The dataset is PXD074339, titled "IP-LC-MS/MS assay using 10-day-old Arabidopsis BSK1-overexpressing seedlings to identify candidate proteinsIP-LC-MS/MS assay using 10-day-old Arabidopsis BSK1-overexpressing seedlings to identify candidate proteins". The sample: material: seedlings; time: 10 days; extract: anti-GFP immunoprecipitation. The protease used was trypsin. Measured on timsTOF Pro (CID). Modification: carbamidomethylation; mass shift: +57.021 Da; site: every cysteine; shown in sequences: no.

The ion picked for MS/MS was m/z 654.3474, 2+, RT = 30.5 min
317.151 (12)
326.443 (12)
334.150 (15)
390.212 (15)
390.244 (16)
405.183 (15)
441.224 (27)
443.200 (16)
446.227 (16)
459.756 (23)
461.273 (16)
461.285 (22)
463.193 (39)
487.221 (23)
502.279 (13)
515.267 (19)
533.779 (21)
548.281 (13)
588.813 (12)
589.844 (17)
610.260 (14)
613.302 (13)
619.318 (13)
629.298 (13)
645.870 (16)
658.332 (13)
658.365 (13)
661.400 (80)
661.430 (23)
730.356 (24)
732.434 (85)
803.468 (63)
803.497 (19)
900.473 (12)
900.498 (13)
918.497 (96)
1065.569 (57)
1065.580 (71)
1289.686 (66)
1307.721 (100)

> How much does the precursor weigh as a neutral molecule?
Taking the proton mass 1.00728 off the m/z and then multiplying by 2 gives 1306.680 Da.

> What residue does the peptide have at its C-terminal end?
Lysine, i.e. K.

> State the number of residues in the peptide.
Peptide length = 12 residues.

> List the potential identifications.
- ELFDAATVADKK (0.99)

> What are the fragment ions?
390.212 = b3, 390.244 = y3, 405.183 = internal FDAA, 459.756 = y9++, 461.273 = y4, 487.221 = b4-H2O, 629.298 = b6-H2O, 661.400 = y6, 730.356 = b7-H2O, 732.434 = y7, 803.468 = y8, 900.473 = y9-H2O, 918.497 = y9, 1065.569 = y10

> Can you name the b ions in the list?
b3.

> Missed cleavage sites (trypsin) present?
Uncut after K11; total 1.

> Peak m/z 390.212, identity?
m/z 390.212: b3, the first 3 residues (ELF), charge 1+.

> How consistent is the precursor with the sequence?
m/z (calc) = 654.3457; error = +2.6 ppm.